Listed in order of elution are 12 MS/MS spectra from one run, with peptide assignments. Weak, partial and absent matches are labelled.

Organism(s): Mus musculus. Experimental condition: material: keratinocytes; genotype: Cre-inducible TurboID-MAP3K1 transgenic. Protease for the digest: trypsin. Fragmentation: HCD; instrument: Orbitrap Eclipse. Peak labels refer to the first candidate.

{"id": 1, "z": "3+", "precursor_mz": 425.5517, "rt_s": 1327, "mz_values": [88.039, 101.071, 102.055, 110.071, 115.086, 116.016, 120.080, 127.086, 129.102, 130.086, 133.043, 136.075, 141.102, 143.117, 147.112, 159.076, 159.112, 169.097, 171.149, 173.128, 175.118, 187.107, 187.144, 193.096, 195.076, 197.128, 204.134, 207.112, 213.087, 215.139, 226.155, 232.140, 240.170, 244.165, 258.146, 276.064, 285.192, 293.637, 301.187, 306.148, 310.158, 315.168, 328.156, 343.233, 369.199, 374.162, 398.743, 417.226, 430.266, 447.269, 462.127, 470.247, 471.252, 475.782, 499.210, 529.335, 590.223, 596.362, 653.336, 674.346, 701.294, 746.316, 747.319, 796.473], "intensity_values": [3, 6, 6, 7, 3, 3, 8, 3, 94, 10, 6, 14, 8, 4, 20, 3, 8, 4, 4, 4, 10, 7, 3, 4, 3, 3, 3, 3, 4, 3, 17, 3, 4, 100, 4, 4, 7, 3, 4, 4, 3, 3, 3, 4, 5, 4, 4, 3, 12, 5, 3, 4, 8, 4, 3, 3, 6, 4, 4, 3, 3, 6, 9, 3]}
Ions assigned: 147.112 = y1 +K | 244.165 = y2 +P | 343.233 = y3 +V | 430.266 = y4 +S | 529.335 = y5 +V | 285.192 = b2 +(cam)-VK | 471.252 = b4 +AD | 746.316 = b6 +C(cam)D | 130.086 = y1-NH3 | 226.155 = y2-H2O | 129.102 = a1 | 159.112 = VS-CO internal | 169.097 = VS-H2O internal | 187.107 = VS internal | 197.128 = VP internal | 276.064 = DC(cam) internal | 315.168 = KAD internal | 462.127 = ADC(cam)D internal | 88.039 = D immonium | 133.043 = C(cam) immonium
Assignment: (cam)-VKADC(cam)DVSVPK
How sure: 60%
Other possibilities: VK(cam)ADC(cam)DVSVPK (10%)
Too few site-determining ions to place the modification firmly.
Measured neutral mass: 1273.633 Da

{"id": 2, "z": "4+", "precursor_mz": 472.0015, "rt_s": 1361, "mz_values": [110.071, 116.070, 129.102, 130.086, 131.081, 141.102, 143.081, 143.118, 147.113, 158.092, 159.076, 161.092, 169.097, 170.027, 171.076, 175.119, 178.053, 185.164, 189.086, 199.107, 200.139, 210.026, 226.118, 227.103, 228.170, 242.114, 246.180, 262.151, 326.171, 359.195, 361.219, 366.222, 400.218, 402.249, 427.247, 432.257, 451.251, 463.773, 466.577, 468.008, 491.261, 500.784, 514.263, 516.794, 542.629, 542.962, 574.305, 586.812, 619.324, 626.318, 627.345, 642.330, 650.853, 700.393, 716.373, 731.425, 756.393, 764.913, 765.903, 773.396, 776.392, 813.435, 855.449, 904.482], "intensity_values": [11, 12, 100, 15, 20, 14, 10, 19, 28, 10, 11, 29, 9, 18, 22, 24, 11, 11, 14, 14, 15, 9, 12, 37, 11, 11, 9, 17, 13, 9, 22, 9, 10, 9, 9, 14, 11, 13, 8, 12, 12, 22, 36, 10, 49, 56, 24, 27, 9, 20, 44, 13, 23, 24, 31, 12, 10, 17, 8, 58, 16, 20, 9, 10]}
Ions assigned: none
Assignment: none found
Measured neutral mass: 1883.977 Da

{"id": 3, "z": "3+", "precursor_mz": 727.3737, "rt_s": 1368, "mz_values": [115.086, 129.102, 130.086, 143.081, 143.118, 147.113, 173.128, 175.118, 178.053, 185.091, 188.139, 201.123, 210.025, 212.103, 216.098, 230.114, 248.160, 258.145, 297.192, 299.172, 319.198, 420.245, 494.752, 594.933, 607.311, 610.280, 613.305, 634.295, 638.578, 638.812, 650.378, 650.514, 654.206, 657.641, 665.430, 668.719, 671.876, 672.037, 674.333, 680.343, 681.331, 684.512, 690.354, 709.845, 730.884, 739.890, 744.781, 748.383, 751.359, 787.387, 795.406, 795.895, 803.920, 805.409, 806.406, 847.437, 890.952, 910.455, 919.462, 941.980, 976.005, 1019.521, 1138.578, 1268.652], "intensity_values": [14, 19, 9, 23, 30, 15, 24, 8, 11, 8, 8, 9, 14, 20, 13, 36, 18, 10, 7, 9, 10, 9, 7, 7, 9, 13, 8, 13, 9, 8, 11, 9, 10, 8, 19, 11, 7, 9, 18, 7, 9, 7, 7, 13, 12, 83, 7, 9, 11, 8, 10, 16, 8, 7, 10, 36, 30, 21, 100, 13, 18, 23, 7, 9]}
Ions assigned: 147.113 = y1 +K | 248.160 = y2 +T | 319.198 = y3 +A | 420.245 = y4 +T | 748.383 = y7 +E(cam)AA | 805.409 = y8 +G | 1138.578 = y11 +PHV | 739.890 = y14^2 +PSR | 803.920 = y15^2 +Q | 847.437 = y16^2 +S | 890.952 = y17^2 +S | 919.462 = y18^2 +G | 976.005 = y19^2 +L | 1019.521 = y20^2 +S | 143.081 = b2 +AA | 230.114 = b3 +S | 129.102 = y1-H2O | 130.086 = y1-NH3 | 787.387 = y8-H2O | 730.884 = y14-H2O^2 | 795.406 = y15-NH3^2 | 910.455 = y18-H2O^2 | 212.103 = b3-H2O | 115.086 = a2 | 173.128 = SL-CO internal | 185.091 = PS internal | 201.123 = SL internal | 216.098 = SQ internal | 258.145 = SLG internal
Assignment: AASLGSSQPSRPHVGE(cam)AATATK
How sure: 70%
Measured neutral mass: 2179.099 Da

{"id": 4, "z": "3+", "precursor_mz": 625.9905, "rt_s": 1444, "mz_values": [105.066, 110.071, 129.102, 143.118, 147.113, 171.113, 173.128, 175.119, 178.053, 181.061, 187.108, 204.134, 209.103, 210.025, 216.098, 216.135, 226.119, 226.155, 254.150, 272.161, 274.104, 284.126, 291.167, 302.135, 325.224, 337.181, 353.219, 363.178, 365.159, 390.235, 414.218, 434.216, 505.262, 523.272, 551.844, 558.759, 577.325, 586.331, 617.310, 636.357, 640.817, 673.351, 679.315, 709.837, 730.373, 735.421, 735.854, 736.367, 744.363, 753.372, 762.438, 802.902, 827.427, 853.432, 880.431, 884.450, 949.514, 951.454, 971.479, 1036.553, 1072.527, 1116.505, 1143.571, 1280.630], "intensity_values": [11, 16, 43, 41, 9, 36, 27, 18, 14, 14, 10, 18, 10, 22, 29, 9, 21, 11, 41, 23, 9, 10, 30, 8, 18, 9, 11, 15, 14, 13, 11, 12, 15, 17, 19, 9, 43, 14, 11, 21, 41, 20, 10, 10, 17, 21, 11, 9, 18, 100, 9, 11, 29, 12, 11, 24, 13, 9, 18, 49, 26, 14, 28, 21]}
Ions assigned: none
Assignment: unknown
Measured neutral mass: 1874.950 Da

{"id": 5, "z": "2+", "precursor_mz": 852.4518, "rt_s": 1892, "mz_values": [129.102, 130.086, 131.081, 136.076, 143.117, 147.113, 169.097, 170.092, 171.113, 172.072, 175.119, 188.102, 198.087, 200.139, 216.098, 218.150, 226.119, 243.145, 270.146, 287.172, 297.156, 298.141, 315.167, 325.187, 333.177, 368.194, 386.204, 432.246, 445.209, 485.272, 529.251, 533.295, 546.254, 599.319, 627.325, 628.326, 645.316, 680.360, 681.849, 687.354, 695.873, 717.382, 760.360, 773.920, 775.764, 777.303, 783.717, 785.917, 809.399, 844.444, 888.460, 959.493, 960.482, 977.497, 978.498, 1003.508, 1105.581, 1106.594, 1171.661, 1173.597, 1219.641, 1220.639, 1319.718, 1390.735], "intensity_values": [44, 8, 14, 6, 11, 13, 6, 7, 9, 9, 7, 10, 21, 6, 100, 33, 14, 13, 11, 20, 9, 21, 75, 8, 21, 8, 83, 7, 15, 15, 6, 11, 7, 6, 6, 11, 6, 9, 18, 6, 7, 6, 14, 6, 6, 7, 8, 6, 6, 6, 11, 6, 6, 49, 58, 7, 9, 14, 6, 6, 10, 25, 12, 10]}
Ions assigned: 147.113 = y1 +K | 218.150 = y2 +A | 333.177 = y3 +D | 432.246 = y4 +V | 533.295 = y5 +T | 680.360 = y6 +F | 809.399 = y7 +E | 977.497 = y9 +PA | 1105.581 = y10 +K | 1219.641 = y11 +N | 216.098 = b2 +(cam)-TG | 315.167 = b3 +V | 386.204 = b4 +A | 485.272 = b5 +V | 599.319 = b6 +N | 129.102 = y1-H2O | 130.086 = y1-NH3 | 200.139 = y2-H2O | 959.493 = y9-H2O | 198.087 = b2-H2O | 297.156 = b3-H2O | 368.194 = b4-H2O | 628.326 = b12-NH3^2 | 131.081 = a1 | 188.102 = a2 | 287.172 = a3 | 143.117 = VA-CO internal | 169.097 = PA internal | 171.113 = VA internal | 243.145 = NK internal | 298.141 = PAE internal | 445.209 = PAEF internal | 546.254 = PAEFT internal | 978.498 = y9 isotope
Assignment: (cam)-TGVAVNKPAEFTVDAK
How sure: 75%
Measured neutral mass: 1702.889 Da

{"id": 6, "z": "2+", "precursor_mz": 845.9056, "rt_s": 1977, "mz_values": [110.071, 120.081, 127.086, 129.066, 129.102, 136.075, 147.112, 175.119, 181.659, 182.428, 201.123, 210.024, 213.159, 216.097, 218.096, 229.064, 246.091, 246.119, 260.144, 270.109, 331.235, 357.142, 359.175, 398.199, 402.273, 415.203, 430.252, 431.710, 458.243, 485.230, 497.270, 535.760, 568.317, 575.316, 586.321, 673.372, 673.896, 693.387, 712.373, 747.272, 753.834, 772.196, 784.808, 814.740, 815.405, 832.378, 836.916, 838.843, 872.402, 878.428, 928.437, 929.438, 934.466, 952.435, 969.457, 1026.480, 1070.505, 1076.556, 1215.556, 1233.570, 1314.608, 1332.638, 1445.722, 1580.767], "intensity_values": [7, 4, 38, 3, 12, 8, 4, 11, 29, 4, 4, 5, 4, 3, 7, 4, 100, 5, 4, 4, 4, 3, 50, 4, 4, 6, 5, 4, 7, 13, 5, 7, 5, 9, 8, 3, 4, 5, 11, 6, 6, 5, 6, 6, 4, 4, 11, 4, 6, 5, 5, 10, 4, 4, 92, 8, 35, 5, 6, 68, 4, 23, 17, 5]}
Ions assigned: 175.119 = y1 +R | 575.316 = y5 | 712.373 = y6 +H | 872.402 = y7 +C(cam) | 969.457 = y8 +P | 485.230 = y8^2 | 1070.505 = y9 +T | 535.760 = y9^2 | 1233.570 = y10 +Y | 1332.638 = y11 +V | 1445.722 = y12 +L | 246.091 = b2 +(carb)-AM | 359.175 = b3 +L | 458.243 = b4 +V | 952.435 = y8-NH3 | 1215.556 = y10-H2O | 218.096 = a2 | 201.123 = SL internal | 213.159 = LV internal | 110.071 = H immonium | 136.075 = Y immonium
Assignment: (carb)-AMLVYTPC(cam)HSLAER
How sure: 70%
Measured neutral mass: 1689.797 Da

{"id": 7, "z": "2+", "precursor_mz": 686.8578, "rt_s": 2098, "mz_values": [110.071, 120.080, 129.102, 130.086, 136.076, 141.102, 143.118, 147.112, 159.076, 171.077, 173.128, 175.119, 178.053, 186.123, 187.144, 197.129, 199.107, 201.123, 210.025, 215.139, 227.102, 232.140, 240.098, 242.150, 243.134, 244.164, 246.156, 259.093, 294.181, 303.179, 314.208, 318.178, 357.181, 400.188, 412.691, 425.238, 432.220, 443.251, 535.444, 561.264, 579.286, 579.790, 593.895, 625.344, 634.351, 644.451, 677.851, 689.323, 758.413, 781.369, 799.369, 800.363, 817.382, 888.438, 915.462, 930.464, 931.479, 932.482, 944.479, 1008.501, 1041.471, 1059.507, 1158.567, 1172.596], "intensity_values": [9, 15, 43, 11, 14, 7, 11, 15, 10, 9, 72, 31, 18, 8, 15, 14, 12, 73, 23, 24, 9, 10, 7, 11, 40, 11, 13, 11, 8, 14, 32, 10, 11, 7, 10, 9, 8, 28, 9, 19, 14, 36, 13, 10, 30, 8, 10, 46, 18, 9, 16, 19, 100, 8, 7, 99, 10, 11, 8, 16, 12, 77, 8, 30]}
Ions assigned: 175.119 = y1 +R | 246.156 = y2 +A | 432.220 = y3 +E(cam) | 561.264 = y4 +E | 689.323 = y5 +Q | 817.382 = y6 +Q | 930.464 = y7 +I | 1059.507 = y8 +E | 1172.596 = y9 +L | 201.123 = b2 +SL | 314.208 = b3 +L | 443.251 = b4 +E | 799.369 = y6-H2O | 800.363 = y6-NH3 | 400.188 = y6-H2O^2 | 425.238 = b4-H2O | 173.128 = a2 | 677.851 = precursor-H2O^2 | 215.139 = LE-CO internal | 242.150 = IQ internal | 243.134 = LE internal
Assignment: SLLEIQQEE(cam)AR
How sure: 70%
Measured neutral mass: 1371.701 Da

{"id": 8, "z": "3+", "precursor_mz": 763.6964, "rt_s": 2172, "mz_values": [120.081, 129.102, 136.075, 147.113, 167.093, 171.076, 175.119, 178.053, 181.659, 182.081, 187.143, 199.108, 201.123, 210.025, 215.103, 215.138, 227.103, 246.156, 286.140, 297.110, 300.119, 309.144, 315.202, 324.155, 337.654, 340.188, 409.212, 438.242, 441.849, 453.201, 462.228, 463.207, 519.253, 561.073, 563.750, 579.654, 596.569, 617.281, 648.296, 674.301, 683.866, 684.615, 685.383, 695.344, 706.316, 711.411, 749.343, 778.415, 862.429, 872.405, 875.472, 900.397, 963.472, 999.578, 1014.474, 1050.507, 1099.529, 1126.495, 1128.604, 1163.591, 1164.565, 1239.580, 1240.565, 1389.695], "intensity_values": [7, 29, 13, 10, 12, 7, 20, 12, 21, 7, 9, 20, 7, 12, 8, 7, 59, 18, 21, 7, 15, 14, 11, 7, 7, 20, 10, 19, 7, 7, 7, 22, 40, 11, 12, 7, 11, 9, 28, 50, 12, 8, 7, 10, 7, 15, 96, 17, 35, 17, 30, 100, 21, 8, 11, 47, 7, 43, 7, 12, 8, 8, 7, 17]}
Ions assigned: 175.119 = y1 +R | 246.156 = y2 +A | 462.228 = y4 +SE | 519.253 = y5 +G | 648.296 = y6 +E | 749.343 = y7 +T | 862.429 = y8 +I | 963.472 = y9 +T | 1050.507 = y10 +S | 1163.591 = y11 +L | 1389.695 = y13 +PE | 695.344 = y13^2 | 463.207 = b5 | 617.281 = b7 +PG | 309.144 = b7^2 | 674.301 = b8 +G | 337.654 = b8^2 | 900.397 = b10 +PE | 1126.495 = b12 +PE | 563.750 = b12^2 | 1239.580 = b13 +L | 167.093 = a1 | 872.405 = a10 | 187.143 = TI-CO internal | 199.108 = PE-CO internal | 201.123 = LS internal | 215.138 = TI internal | 227.103 = PE internal | 324.155 = PEP internal | 340.188 = PEL internal | 453.201 = PEPE internal
Assignment: H(cam)GGPGPGGPEPELSTITEGSEAR
How sure: 40%
Other possibilities: (cam)-HGGPGPGGPEPELSTITEGSEAR (25%)
Too few site-determining ions to place the modification firmly.
Measured neutral mass: 2288.067 Da

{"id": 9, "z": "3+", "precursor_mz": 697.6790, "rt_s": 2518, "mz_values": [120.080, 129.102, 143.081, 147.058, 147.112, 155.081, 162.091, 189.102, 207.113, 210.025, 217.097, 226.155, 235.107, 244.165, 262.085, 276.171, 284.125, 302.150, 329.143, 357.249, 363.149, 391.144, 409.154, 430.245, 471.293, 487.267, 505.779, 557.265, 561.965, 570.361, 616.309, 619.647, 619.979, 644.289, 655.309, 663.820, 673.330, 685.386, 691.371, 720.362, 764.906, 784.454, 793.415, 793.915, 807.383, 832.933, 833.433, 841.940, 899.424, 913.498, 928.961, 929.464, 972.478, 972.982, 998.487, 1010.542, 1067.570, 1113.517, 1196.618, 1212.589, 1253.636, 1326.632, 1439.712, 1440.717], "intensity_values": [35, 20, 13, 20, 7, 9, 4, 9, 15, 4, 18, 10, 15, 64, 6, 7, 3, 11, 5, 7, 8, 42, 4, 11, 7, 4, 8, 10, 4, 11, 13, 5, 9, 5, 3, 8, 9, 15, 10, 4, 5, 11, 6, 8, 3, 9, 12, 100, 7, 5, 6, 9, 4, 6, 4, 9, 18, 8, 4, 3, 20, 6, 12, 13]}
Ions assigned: none
Assignment: unidentified
Measured neutral mass: 2090.015 Da

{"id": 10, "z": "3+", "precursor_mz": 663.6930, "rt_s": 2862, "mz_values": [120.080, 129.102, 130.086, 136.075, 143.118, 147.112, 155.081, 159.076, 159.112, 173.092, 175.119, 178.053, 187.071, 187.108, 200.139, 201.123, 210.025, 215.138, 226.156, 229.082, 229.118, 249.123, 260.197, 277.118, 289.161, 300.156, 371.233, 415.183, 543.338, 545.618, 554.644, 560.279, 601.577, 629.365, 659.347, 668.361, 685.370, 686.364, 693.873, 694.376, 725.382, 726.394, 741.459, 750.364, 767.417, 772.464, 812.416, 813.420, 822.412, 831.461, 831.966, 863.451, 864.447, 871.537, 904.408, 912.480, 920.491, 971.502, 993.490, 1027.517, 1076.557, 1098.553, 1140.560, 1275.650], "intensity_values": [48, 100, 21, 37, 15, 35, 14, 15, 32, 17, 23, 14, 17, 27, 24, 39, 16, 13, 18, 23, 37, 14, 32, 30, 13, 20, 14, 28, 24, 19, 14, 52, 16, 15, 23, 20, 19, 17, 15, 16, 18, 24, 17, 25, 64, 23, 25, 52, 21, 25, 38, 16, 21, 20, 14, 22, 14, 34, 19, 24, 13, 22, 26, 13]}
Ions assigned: 147.112 = y1 +K | 260.197 = y2 +L | 772.464 = y6 | 871.537 = y7 +V | 543.338 = y9^2 +TL | 629.365 = y11^2 +GD | 693.873 = y12^2 +E | 767.417 = y13^2 +F | 831.461 = y14^2 +K | 554.644 = y14^3 | 229.082 = b2 +(fo)-AE | 904.408 = b8 | 129.102 = y1-H2O | 130.086 = y1-NH3 | 371.233 = y3-H2O | 685.370 = y12-NH3^2 | 300.156 = a3 | 120.080 = F immonium | 694.376 = y12^2 isotope | 831.966 = y14^2 isotope
Assignment: (fo)-AEVKFEGDTLVNRIELK
How sure: 75%
Measured neutral mass: 1988.057 Da

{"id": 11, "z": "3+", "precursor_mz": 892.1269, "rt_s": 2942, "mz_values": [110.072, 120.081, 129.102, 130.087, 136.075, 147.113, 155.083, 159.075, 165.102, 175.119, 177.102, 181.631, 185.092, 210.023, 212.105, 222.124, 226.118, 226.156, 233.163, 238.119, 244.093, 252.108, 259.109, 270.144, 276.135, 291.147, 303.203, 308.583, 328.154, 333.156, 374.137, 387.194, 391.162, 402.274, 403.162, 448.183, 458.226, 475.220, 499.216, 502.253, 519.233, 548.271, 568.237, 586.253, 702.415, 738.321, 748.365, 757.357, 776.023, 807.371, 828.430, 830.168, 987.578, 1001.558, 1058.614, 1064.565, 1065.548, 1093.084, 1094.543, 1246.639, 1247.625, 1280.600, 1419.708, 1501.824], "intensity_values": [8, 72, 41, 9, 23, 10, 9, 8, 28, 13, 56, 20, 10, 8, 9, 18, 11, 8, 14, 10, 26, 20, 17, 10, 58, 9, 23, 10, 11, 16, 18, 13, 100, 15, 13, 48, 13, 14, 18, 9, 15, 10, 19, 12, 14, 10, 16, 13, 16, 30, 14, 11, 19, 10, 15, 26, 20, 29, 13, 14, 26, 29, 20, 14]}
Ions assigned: 147.113 = y1 +K | 303.203 = y3 +VG | 402.274 = y4 +V | 702.415 = y6 +D(cam)K | 987.578 = y9 +TAL | 1058.614 = y10 +A | 1093.084 = y24^2 | 276.135 = b2 +FQ | 391.162 = b3 +D | 129.102 = y1-H2O | 130.087 = y1-NH3 | 259.109 = b2-NH3 | 374.137 = b3-NH3 | 244.093 = GGE internal | 458.226 = TALD(cam) internal | 499.216 = PSAGGE internal | 120.081 = F immonium
Assignment: FQDVPSAGGESVAGGGTVATALD(cam)KVVGK
How sure: 25%
Other possibilities: FQDVPSAGGESVAGGGTVATALDK(cam)VVGK (10%)
Too few site-determining ions to place the modification firmly.
Measured neutral mass: 2673.359 Da

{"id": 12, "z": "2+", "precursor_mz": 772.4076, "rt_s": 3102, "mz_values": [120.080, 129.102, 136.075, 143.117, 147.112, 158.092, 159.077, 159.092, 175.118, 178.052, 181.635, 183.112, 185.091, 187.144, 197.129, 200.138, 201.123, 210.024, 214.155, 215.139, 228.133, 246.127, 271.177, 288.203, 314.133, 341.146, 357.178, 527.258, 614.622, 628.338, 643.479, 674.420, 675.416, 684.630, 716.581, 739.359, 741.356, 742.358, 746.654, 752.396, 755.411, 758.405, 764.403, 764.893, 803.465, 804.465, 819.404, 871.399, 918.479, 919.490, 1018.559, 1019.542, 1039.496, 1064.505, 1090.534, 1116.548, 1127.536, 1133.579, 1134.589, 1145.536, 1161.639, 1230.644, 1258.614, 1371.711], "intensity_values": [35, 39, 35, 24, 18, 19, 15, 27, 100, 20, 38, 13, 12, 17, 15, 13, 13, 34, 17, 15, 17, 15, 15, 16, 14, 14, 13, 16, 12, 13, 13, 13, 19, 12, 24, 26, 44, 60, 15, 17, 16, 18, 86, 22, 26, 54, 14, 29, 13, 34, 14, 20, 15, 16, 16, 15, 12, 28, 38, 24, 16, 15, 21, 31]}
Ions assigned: 175.118 = y1 +R | 288.203 = y2 +L | 674.420 = y6 | 803.465 = y7 +E | 918.479 = y8 +D | 527.258 = b4 | 741.356 = b6 +VD | 158.092 = y1-NH3 | 271.177 = y2-NH3 | 228.133 = a2
Assignment: (fo)-NLRDVDEVSSLLR
How sure: 75%
Measured neutral mass: 1542.801 Da